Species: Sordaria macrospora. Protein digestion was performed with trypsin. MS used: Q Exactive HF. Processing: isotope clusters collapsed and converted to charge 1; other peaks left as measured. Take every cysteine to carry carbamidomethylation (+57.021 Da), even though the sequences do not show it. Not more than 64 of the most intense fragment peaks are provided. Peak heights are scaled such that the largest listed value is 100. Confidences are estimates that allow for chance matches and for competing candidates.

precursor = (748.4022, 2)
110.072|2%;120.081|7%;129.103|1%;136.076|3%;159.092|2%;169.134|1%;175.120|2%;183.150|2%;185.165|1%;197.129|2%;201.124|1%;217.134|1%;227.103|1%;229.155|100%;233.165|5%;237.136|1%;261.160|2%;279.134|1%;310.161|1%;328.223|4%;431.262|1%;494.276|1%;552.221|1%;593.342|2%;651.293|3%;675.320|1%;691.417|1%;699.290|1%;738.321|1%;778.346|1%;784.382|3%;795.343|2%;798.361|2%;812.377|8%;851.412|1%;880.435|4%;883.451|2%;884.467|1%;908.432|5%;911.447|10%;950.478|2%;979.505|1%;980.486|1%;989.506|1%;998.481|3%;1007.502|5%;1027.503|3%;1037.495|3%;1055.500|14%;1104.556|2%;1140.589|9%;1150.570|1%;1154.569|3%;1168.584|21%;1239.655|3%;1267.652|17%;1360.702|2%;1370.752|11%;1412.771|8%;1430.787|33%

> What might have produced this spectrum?
IFGPEMHVSGIVPL
Conf.: 0.99

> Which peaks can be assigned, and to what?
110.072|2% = imm. H;120.081|7% = imm. F;129.103|1% = ?;136.076|3% = ?;159.092|2% = ?;169.134|1% = internal-VP-CO;175.120|2% = ?;183.150|2% = ?;185.165|1% = ?;197.129|2% = internal-VP;201.124|1% = ?;217.134|1% = ?;227.103|1% = internal-PE;229.155|100% = y2;233.165|5% = a2;237.136|1% = internal-HV;261.160|2% = b2;279.134|1% = ?;310.161|1% = ?;328.223|4% = y3;431.262|1% = ?;494.276|1% = ?;552.221|1% = ?;593.342|2% = ?;651.293|3% = ?;675.320|1% = b6;691.417|1% = ?;699.290|1% = ?;738.321|1% = ?;778.346|1% = ?;784.382|3% = a7;795.343|2% = ?;798.361|2% = ?;812.377|8% = b7;851.412|1% = ?;880.435|4% = ?;883.451|2% = a8;884.467|1% = ?;908.432|5% = ?;911.447|10% = b8;950.478|2% = ?;979.505|1% = ?;980.486|1% = ?;989.506|1% = ?;998.481|3% = b9;1007.502|5% = ?;1027.503|3% = a10;1037.495|3% = b10-H2O;1055.500|14% = b10;1104.556|2% = ?;1140.589|9% = a11;1150.570|1% = b11-H2O;1154.569|3% = ?;1168.584|21% = b11;1239.655|3% = a12;1267.652|17% = b12;1360.702|2% = ?;1370.752|11% = ?;1412.771|8% = ?;1430.787|33% = ?